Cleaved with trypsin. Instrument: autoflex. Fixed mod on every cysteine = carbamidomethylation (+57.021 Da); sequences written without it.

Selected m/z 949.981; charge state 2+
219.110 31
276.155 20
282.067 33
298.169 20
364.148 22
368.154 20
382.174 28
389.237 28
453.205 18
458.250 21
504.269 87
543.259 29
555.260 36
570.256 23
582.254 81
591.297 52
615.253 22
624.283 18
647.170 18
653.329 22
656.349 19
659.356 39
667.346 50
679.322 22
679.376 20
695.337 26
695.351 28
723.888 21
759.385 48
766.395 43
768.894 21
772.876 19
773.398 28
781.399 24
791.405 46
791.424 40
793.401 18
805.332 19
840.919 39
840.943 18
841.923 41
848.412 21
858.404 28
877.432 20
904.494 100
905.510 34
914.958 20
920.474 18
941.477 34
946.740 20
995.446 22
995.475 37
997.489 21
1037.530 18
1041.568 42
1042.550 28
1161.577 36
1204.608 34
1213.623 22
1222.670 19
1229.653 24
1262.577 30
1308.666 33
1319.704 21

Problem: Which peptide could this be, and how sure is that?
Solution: AFYAELYHIISSN[Deamidated]LEK
Reliability: strong

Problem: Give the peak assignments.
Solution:
- 219.110: b2
- 276.155: y2
- 364.148: internal YAE
- 382.174: b3
- 389.237: y3
- 453.205: b4
- 504.269: y4
- 543.259: internal ELYH
- 582.254: b5
- 591.297: y5
- 659.356: y11++
- 667.346: a6
- 695.337: b6
- 723.888: y12++
- 759.385: y13++
- 773.398: y7-H2O
- 791.405: y7
- 840.919: y14++
- 858.404: b7
- 904.494: y8
- 941.477: precursor-NH3++
- 995.475: b8
- 1041.568: y9
- 1204.608: y10
- 1308.666: b11

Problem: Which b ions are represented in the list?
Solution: b2, b3, b4, b5, b6, b7, b8 and b11.

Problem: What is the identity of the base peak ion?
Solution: At m/z 904.494: y8, corresponding to the last 8 residues (IISSNLEK), charge 1+.